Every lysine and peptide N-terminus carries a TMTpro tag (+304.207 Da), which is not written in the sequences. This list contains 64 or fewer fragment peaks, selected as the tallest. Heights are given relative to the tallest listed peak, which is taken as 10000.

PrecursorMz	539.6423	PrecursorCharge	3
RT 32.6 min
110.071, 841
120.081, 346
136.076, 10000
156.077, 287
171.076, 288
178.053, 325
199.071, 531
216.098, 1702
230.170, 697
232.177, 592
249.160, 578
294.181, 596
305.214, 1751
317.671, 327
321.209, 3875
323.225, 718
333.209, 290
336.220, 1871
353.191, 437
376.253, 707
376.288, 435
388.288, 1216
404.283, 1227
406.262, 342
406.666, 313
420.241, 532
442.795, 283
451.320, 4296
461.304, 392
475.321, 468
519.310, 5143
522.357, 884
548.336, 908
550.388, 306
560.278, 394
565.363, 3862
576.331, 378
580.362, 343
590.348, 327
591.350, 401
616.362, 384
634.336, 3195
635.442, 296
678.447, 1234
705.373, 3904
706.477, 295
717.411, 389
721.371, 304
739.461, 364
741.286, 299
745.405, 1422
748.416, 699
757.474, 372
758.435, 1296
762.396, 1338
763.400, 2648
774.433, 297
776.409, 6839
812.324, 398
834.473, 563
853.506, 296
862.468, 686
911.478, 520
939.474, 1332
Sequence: DVDAAYLNK - 0.99
Mods: only the fixed ones
Formula: C60[13C]14H119N13[15N]4O22
Matched intensity: 56%
Bonds covered: 8 of 8
Neutral mass: 1615.905 Da
Stretches of unproven order: none
Fragment matches:
y1: 451.320
y2: 565.363
y3: 678.447
b1: 420.241
b2: 519.310
b3: 634.336
b4: 705.373
b5: 776.409
b6: 939.474
y2-NH3: 548.336
a5: 748.416
a6: 911.478
imm Y: 136.076
tag ion: 305.214

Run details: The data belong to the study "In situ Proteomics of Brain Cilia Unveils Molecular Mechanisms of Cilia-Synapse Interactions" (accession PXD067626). Sample source (organism): Mus musculus. Sample details: extract: streptavidin-enriched biotinylated proteins; fraction: fraction 4. The proteins were cleaved with trypsin. Fragmentation method: HCD.